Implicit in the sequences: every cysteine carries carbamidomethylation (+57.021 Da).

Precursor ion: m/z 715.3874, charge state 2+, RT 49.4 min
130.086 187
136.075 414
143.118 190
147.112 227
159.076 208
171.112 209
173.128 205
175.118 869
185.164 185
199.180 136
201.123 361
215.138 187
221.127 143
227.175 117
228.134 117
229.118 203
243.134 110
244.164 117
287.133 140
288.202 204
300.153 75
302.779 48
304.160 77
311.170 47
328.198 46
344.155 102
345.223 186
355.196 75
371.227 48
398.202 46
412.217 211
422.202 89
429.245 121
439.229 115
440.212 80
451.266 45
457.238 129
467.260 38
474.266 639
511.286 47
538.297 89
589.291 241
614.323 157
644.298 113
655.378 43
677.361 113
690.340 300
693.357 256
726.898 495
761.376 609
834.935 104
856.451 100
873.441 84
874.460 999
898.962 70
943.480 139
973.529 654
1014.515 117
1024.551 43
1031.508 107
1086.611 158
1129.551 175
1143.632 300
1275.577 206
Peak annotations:
- y1+, 175.118
- y2+, 304.160
- y4+, 474.266
- y5+, 589.291
- y6+, 690.340
- y7+, 761.376
- y8+, 874.460
- y9+, 973.529
- y10+, 1086.611
- y11+, 1143.632
- b2+, 159.076
- b3+, 287.133
- b4+, 344.155
- b5+, 457.238
- y8-H2O+, 856.451
- b5-H2O+, 439.229
- b5-NH3+, 440.212
- b6-H2O+, 538.297
- a5+, 429.245
- int. GL-CO, 143.118
- int. GL, 171.112
- int. VE-CO, 201.123
- int. VE, 229.118
- int. AVE, 300.153
Candidate: TGQGLVLATDAVER - 0.99
Modifications: none | Elemental formula: C60H104N18O22 | Monoisotopic mass: 1428.7573 Da | Precursor error: +2.1 ppm | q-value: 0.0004 | Observed mass: 1428.760 Da

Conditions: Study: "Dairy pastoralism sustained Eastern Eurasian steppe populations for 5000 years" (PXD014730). The protease used was trypsin. Instrument of acquisition: Q Exactive.